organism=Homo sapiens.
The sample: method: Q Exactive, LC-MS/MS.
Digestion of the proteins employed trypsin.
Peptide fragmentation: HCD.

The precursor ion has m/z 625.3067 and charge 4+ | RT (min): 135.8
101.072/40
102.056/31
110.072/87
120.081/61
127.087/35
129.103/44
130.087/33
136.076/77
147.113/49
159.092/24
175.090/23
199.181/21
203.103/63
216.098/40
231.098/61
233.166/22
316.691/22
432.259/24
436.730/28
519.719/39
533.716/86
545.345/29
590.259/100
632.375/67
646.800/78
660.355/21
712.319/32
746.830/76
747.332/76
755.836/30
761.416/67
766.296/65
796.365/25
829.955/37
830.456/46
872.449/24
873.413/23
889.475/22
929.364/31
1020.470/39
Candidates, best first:
* YERDSN[+0.9840]YHLLMSVQESLERK: very strong
Calculated mass: 2497.1907 Da
Bonds covered: 13 of 19
Residues the ladder does not order: Y1-N6, E18-R19
Peak identities:
101.072,imm(Q)
102.056,imm(E)
110.072,imm(H)
129.103,y1-H2O
130.087,y1-NH3
136.076,imm(Y)
147.113,y1
316.691,y5^2
432.259,y3
436.730,y7-NH3^2
533.716,b8^2
545.345,y4
590.259,b9^2
632.375,y5
646.800,b10^2
660.355,y11^2
712.319,b11^2
746.830,b12-H2O^2
747.332,b12-H2O^2 isotope
755.836,b12^2
761.416,y6
766.296,b6
796.365,b13-H2O^2
872.449,y7-NH3
889.475,y7
929.364,b7